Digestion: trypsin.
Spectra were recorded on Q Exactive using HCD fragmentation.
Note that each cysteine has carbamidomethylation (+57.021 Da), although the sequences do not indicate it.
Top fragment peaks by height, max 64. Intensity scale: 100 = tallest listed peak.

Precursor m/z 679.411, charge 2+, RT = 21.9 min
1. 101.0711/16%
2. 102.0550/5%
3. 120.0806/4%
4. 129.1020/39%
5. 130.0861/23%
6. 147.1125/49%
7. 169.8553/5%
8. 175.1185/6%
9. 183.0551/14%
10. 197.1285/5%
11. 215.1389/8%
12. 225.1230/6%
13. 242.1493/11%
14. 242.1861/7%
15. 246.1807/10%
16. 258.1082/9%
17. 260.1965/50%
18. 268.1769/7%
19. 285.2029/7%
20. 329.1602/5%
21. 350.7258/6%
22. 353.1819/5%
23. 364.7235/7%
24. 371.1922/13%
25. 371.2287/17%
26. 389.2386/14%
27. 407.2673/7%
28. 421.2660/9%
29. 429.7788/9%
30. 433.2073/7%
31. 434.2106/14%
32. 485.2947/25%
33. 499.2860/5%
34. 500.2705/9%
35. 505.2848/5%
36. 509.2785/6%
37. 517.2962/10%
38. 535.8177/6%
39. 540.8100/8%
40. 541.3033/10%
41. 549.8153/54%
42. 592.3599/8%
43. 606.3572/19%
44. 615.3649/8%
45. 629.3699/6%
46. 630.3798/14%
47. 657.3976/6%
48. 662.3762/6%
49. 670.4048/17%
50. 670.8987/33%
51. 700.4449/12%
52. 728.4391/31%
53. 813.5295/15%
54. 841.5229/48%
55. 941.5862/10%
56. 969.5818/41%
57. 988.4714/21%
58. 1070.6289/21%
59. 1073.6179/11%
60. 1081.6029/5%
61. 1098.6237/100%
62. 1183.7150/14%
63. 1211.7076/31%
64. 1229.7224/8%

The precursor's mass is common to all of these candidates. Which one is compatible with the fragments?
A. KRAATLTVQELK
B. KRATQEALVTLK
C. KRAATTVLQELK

Best fit: C

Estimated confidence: high
Peak assignments:
Imm-Q	101.0711
Imm-E	102.0550
y1-H2O	129.1020
y1-NH3	130.0861
y1	147.1125
int. LQ	242.1493
y2-H2O	242.1861
int. QE	258.1082
y2	260.1965
b2-NH3	268.1769
b2	285.2029
int. LQE-H2O	353.1819
b7++	364.7235
int. LQE	371.1922
y3-H2O	371.2287
y3	389.2386
b8++	421.2660
b9++	485.2947
y4-H2O	499.2860
y4-NH3	500.2705
y4	517.2962
b10-H2O++	540.8100
b10-NH3++	541.3033
b10++	549.8153
b11++	606.3572
y11++	615.3649
b6	629.3699
y5	630.3798
prec-H2O++	670.4048
prec-NH3++	670.8987
a7	700.4449
b7	728.4391
a8	813.5295
b8	841.5229
a9	941.5862
b9	969.5818
a10	1070.6289
y10	1073.6179
b10-NH3	1081.6029
b10	1098.6237
a11	1183.7150
b11	1211.7076
y11	1229.7224